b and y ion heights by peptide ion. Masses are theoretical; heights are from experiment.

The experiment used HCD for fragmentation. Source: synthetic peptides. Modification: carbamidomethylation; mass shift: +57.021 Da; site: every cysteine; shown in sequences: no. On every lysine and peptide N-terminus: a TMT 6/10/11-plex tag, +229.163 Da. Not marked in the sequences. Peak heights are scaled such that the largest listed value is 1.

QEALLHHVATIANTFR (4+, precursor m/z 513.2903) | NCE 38
120.081|0.09[immonium F] 175.119|0.20[y1] 212.121|0.01[y3++]
322.187|0.14[y2] 353.536|0.01[b7+++] 358.229|0.08[b1]
386.559|0.03[b8+++] 410.238|0.03[b9+++] 423.235|0.24[y3]
443.921|0.03[b10+++] 461.271|0.32[b6++] 487.271|0.20[b2]
529.801|1.00[b7++] 537.278|0.58[y4] 558.308|0.22[b3]
579.335|0.51[b8++] 608.315|0.74[y5] 614.854|0.41[b9++]
665.377|0.10[b10++] 671.393|0.21[b4] 721.399|0.08[y6]
721.919|0.01[b11++] 784.477|0.30[b5] 822.447|0.05[y7]
921.536|0.32[b6] 992.552|0.02[y9]

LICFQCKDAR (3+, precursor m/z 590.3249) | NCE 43
175.119|0.26[y1] 246.156|1.00[y2] 343.254|0.38[b1]
361.183|0.03[y3] 456.338|0.25[b2] 616.369|0.16[b3]
657.318|0.03[y8++] 704.896|0.01[b7++] 713.860|0.04[y9++]
762.409|0.10[b8++] 763.437|0.06[b4] 797.928|0.02[b9++]
878.472|0.01[y5] 891.496|0.03[b5] 1006.530|0.02[y6]
1051.527|0.01[b6] 1153.599|0.01[y7] 1313.629|0.01[y8]

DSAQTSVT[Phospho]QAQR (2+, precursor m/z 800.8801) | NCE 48
175.119|1.00[y1] 303.178|0.12[y2] 345.197|0.82[b1]
374.215|0.25[y3] 432.229|0.59[b2] 502.273|0.27[y4]
503.266|0.63[b3] 631.325|0.73[b4] 732.373|0.34[b5]
819.405|0.30[b6] 918.473|0.05[b7]

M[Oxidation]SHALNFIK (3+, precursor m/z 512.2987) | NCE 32
301.152|0.93[b3++] 336.670|1.00[b4++] 376.276|0.76[y1]
393.212|0.24[b5++] 450.234|0.57[b6++] 464.238|0.03[b2]
489.360|0.66[y2] 523.768|0.16[b7++] 601.297|0.17[b3]
636.428|0.45[y3] 672.334|0.13[b4] 750.471|0.63[y4]
785.418|0.03[b5] 863.555|0.17[y5] 899.461|0.03[b6]
934.592|0.04[y6]

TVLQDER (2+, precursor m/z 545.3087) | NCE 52
175.119|0.85[y1] 304.162|1.00[y2] 331.218|0.58[b1]
419.188|0.02[y3] 430.286|0.44[b2] 543.370|0.12[b3]
547.247|0.01[y4] 660.331|0.01[y5] 671.429|0.02[b4]
759.400|0.01[y6] 786.456|0.02[b5]

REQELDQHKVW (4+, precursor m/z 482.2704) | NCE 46
193.639|0.02[b1++] 205.097|0.05[y1] 258.161|0.02[b2++]
322.190|0.05[b3++] 386.271|0.07[b1] 386.711|0.23[b4++]
443.253|0.10[b5++] 500.767|1.00[b6++] 515.314|0.09[b2]
564.796|0.16[b7++] 643.372|0.02[b3] 661.423|0.05[y3]
772.415|0.11[b4] 885.499|0.02[b5] 1000.526|0.17[b6]
1128.585|0.03[b7]

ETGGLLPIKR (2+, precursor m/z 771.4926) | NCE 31
175.119|0.71[y1] 359.213|0.73[b1] 460.260|0.20[b2]
517.282|0.10[b3] 532.377|0.08[y2] 574.303|0.15[b4]
592.390|0.40[y9++] 684.437|0.34[b9++] 687.387|0.44[b5]
742.514|0.76[y4] 800.472|0.67[b6] 1025.703|0.11[y7]
1082.725|0.46[y8] 1183.772|1.00[y9] 1367.866|0.54[b9]

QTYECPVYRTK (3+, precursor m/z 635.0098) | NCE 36
358.229|0.46[b1] 376.276|0.44[y1] 398.748|0.06[y4++]
459.276|0.27[b2] 477.323|0.42[y2] 496.808|0.24[y6++]
576.823|0.85[y7++] 622.340|0.26[b3] 633.424|0.06[y3]
641.345|0.08[y8++] 713.853|0.15[b9++] 722.876|0.27[y9++]
751.382|0.90[b4] 773.400|1.00[y10++] 796.488|0.08[y4]
911.413|0.67[b5] 992.609|0.22[y6] 1107.534|0.19[b7]
1152.640|0.12[y7] 1281.682|0.09[y8] 1444.746|0.06[y9]
1545.793|0.07[y10]